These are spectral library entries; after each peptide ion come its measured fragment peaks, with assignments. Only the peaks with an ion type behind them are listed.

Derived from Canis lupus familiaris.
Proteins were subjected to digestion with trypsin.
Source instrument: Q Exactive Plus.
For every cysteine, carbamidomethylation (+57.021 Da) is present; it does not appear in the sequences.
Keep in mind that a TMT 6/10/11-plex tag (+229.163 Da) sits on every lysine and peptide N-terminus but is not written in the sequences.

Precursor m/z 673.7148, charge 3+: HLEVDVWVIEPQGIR
101.072 8 immonium Q
102.055 7 immonium E
110.072 61 immonium H
158.092 10 y1-NH3
159.092 95 immonium W
175.119 31 y1
226.118 11 int PQ
230.170 100 whole tag
243.133 6 int LE
283.141 6 int PQG
305.181 16 b3²⁺
345.224 9 y3
367.228 17 b1
412.229 42 b5²⁺
480.314 13 b2
553.310 11 y5-NH3
570.336 46 y5
609.357 19 b3
699.379 17 y6
708.425 8 b4
812.459 37 y7
823.452 57 b5
911.537 14 y8
922.516 34 b6
How sure: almost certain, 99%